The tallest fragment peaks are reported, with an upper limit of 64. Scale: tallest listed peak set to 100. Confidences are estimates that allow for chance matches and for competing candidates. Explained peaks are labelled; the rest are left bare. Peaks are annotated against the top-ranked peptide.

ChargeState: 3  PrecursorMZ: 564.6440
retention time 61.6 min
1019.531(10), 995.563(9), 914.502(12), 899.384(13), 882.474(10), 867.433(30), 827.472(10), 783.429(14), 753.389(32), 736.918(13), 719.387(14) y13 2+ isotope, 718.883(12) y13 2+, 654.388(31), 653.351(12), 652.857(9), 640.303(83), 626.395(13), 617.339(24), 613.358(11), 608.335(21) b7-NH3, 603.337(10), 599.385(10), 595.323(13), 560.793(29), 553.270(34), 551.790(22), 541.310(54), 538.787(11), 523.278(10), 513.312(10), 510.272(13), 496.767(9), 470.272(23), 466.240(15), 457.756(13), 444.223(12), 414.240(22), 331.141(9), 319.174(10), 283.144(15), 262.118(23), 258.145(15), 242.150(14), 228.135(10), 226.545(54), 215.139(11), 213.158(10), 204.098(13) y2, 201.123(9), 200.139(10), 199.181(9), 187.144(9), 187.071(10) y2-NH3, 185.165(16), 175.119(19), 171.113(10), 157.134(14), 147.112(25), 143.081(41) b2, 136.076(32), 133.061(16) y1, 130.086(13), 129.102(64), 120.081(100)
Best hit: AALGAIQNRLEHTIAN 0.65
Neutral mass: 1690.910 Da

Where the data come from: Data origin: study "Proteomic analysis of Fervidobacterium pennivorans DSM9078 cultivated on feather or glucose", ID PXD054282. This one is from Fervidobacterium pennivorans DSM 9078. Conditions of this sample: strain: DSM 9078; genome: CP003260. The digesting enzyme was trypsin. The mass spectrometer was Orbitrap Exploris 480.